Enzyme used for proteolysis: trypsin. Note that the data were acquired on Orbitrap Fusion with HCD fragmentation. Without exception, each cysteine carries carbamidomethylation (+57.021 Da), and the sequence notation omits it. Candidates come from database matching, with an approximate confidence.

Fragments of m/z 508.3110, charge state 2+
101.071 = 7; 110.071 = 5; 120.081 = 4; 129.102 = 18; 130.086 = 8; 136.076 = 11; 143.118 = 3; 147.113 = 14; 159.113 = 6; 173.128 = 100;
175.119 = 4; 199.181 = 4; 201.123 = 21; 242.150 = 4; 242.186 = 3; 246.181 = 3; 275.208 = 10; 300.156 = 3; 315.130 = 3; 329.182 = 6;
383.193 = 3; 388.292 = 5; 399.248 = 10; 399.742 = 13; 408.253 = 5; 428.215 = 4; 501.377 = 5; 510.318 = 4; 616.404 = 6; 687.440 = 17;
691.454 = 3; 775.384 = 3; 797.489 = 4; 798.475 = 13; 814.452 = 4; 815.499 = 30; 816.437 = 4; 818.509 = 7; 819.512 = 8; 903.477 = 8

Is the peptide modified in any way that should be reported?
No, there is none to report.

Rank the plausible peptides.
SIQADIIKK (prob. 99%)

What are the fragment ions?
mz,ion
101.071,Imm-Q
129.102,y_1-H2O
130.086,y_1-NH3
147.113,y_1
173.128,a_2
201.123,b_2
242.150,int IQ
242.186,int IK
275.208,y_2
300.156,int ADI
315.130,int QAD
329.182,b_3
383.193,b_4-NH3
388.292,y_3
399.248,y_7-H2O²⁺
399.742,y_7-NH3²⁺
408.253,y_7²⁺
428.215,int IQAD
501.377,y_4
616.404,y_5
687.440,y_6
797.489,y_7-H2O
798.475,y_7-NH3
815.499,y_7

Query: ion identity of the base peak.
For m/z 173.128, the assignment is a_2: the first 2 residues (SI), charge 1+, minus CO.

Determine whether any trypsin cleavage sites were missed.
The peptide has 1, after K8.

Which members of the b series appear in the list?
b2 and b3.